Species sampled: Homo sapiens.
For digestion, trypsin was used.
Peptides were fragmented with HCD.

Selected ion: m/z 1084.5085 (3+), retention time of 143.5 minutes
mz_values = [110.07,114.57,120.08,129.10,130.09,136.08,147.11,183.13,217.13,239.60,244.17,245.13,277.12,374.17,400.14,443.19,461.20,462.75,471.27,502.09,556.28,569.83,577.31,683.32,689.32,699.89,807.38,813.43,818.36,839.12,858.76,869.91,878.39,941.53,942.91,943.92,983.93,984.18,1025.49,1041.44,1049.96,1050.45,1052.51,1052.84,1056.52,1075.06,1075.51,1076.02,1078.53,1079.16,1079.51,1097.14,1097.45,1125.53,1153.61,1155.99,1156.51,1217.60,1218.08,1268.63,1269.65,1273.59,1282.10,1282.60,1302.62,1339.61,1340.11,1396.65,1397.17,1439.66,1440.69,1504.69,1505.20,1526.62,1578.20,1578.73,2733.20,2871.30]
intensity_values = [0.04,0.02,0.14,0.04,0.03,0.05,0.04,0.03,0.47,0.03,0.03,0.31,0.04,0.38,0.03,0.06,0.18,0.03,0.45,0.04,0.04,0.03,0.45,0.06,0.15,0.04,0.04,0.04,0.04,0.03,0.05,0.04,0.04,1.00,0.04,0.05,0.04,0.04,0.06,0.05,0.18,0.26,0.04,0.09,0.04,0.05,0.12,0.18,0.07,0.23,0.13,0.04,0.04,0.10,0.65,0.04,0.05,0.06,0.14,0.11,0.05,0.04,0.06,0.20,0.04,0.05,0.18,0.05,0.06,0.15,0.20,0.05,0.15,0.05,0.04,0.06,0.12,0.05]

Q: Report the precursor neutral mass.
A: (m/z − 1.00728) × 3 = 3250.504 Da.

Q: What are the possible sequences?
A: PFESIDEGQVTHNWDEVDPDPNQLRWK, 99%

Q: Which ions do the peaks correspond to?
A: 147.11 -> y1, 941.53 -> y7, 471.27 -> y7^2, 1153.61 -> y9, 577.31 -> y9^2, 1268.63 -> y10, 1075.51 -> y17^2, 1217.60 -> y20^2, 1282.10 -> y21^2, 1339.61 -> y22^2, 1439.66 -> y24^2, 245.13 -> b2, 374.17 -> b3, 461.20 -> b4, 689.32 -> b6, 818.36 -> b7, 878.39 -> b15^2, 942.91 -> b16^2, 1049.96 -> b18^2, 1155.99 -> b20^2, 129.10 -> y1-18, 130.09 -> y1-17, 462.75 -> y7-17^2, 1273.59 -> y21-17^2, 443.19 -> b4-18, 556.28 -> b5-18, 983.93 -> b17-17^2, 1041.44 -> b18-17^2, 217.13 -> a2, 277.12 -> int FE, 110.07 -> imm. H, 120.08 -> imm. F, 1050.45 -> b18^2 M+1, 1076.02 -> y17^2 M+1